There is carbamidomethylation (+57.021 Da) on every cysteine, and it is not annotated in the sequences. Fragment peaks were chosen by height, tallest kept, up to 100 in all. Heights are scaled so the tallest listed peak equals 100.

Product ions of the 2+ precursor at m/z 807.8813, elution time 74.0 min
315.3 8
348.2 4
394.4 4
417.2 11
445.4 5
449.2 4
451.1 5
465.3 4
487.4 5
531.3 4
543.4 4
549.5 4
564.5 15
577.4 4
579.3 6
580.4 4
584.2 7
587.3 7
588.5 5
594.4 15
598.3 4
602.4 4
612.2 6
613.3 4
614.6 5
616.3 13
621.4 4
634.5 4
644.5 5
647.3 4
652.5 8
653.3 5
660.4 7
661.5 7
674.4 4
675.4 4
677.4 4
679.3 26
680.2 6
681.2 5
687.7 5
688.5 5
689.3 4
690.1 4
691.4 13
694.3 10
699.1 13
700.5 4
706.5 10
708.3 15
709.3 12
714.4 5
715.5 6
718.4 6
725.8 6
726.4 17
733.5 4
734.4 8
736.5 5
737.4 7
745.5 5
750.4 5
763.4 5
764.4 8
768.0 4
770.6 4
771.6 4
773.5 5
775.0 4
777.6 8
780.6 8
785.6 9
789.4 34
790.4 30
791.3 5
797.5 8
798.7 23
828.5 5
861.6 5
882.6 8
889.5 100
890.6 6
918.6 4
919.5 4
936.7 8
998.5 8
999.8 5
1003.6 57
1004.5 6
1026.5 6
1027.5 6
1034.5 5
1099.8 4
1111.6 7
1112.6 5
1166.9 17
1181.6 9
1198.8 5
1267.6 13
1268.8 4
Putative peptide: FAETYNPIDFGGQR (confidence 99%)
Monoisotopic mass: 1613.7474 Da
Share of listed intensity explained: 42%
Cleavages seen: 8 of 13
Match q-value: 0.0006
Protein: Dipeptidase (MXAN_6589, Q1CY13)
Organism: Myxococcus xanthus
Peptide ends: one end was not made by the enzyme
Peak identities:
- b3+, 348.2
- y4+, 417.2
- b4+, 449.2
- y5+, 564.5
- b5-H2O+, 594.4
- b5+, 612.2
- y6+, 679.3
- y6+ 13C, 680.2
- y12++, 699.1
- b6-H2O+, 708.3
- b6+, 726.4
- y8+, 889.5
- y8+ 13C, 890.6
- b8-H2O+, 918.6
- b8-NH3+, 919.5
- b8+, 936.7
- y9+, 1003.6
- y9+ 13C, 1004.5
- b9-NH3+, 1034.5
- y10+, 1166.9
- b10-NH3+, 1181.6
- y11+, 1267.6
- y11+ 13C, 1268.8

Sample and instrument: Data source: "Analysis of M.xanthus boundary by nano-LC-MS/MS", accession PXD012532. The origin of the sample is Myxococcus xanthus DK 1622. Recorded for this sample: strain: DK1622; material: colony cells from interaction zone; medium: CTT agar (1.5%); pairing: wild type with wild type (non-boundary); genotype: wild type. Enzyme used for proteolysis: trypsin. MS2 spectra: CID, acquired on LTQ Orbitrap Velos. Low-resolution MS/MS; allow 0.5 m/z on fragment masses.